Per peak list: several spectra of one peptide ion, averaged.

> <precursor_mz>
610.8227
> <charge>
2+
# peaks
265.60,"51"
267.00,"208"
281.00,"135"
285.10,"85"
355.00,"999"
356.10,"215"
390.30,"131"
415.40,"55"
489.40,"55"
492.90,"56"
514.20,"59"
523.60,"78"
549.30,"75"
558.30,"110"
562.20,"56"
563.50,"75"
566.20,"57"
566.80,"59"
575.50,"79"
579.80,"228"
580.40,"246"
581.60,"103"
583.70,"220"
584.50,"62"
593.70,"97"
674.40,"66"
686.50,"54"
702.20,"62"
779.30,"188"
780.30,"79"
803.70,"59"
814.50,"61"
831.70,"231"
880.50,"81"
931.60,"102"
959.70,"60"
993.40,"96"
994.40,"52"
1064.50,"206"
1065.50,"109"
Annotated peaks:
y3 +QSR 390.30
y6 +PYE 779.30
y7 +T 880.50
y8 +L 993.40
y9 +A 1064.50
b7 831.70
b8 +Q 959.70
b7-NH3 814.50
a6 674.40
a8 931.60
y6 M+1 780.30
y8 M+1 994.40
y9 M+1 1065.50
Leading candidate: RALTPYEQSR
Confidence: almost certain
Runners-up: -
Chemical formula: C52H85N17O17
Bonds covered: 6 of 9
Source protein: Large ribosomal subunit protein uL29 (rpl35, O74904)

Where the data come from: The sample was prepared from Schizosaccharomyces pombe. Method used for fragmentation: CID. Fragment m/z values are accurate only to about 0.5.